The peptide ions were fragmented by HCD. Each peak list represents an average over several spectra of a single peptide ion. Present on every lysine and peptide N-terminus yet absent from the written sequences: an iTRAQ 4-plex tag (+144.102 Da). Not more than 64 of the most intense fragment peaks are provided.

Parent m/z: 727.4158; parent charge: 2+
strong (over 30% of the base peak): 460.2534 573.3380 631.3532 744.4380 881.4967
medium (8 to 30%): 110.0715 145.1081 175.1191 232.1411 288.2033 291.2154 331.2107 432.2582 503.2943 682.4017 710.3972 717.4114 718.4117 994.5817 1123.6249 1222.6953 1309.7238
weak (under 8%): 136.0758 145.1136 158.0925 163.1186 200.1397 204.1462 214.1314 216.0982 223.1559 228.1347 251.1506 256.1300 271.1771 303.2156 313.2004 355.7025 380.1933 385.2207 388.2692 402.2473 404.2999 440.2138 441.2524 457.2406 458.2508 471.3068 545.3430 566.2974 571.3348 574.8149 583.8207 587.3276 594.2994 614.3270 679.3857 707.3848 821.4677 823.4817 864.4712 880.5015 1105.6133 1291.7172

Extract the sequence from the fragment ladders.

For the precursor at m/z 727.4158 in charge state 2+, the neutral mass is 1452.817 Da.

y ions, from the C-terminus, starting at water plus a proton (19.018):
y1 175.1191: +156.1013 = R
y2 288.2033: +113.0842 = L/I
y3 402.2473: +114.0440 = N
y4 503.2943: +101.0470 = T
y(n) 631.3532: +128.0589 = possibly Q, or A + G (order not shown)
y(n) 744.4380: +113.0848 = L/I
y(n) 881.4967: +137.0587 = H
y(n) 994.5817: +113.0850 = L/I
y(n) 1123.6249: +129.0432 = E
y(n) 1222.6953: +99.0704 = V
Spacing between the final y ion and MH+: 231.13 = S with the terminal +144.10

The b ions, taken from the N-terminus, build up from a proton (1.007):
b1 232.1411: +231.1338 = S with the terminal +144.10
b2 331.2107: +99.0696 = V
b3 460.2534: +129.0427 = E
b4 573.3380: +113.0846 = L/I
b5 710.3972: +137.0592 = H
b6 823.4817: +113.0845 = L/I
b7 880.5015: +57.0198 = G

Between the cleavages of b 880.5015 and y 503.2943, by the precursor mass: 71.04 = A

Peptide matched to the spectrum: SVEIHIGATNIR, computed mass 1452.817 Da. Note that the steps do not separate L from I.

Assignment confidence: 99%
Labelled peaks:
* 110.0715 = imm H
* 145.1081 = cleaved tag
* 158.0925 = y(1)-NH3
* 175.1191 = y(1)
* 200.1397 = int. NI-CO
* 204.1462 = a(1)
* 216.0982 = int. TN
* 223.1559 = int. IH-CO
* 228.1347 = int. NI
* 232.1411 = b(1)
* 251.1506 = int. IH
* 271.1771 = y(2)-NH3
* 288.2033 = y(2)
* 303.2156 = a(2)
* 313.2004 = b(2)-H2O
* 331.2107 = b(2)
* 380.1933 = int. EIH
* 385.2207 = y(3)-NH3
* 402.2473 = y(3)
* 432.2582 = a(3)
* 441.2524 = y(8)²⁺
* 460.2534 = b(3)
* 503.2943 = y(4)
* 545.3430 = a(4)
* 573.3380 = b(4)
* 574.8149 = b(10)-H2O²⁺
* 583.8207 = b(10)²⁺
* 614.3270 = y(6)-NH3
* 631.3532 = y(6)
* 682.4017 = a(5)
* 710.3972 = b(5)
* 718.4117 = p-H2O²⁺
* 744.4380 = y(7)
* 823.4817 = b(6)
* 864.4712 = y(8)-NH3
* 880.5015 = b(7)
* 881.4967 = y(8)
* 994.5817 = y(9)
* 1105.6133 = y(10)-H2O
* 1123.6249 = y(10)
* 1222.6953 = y(11)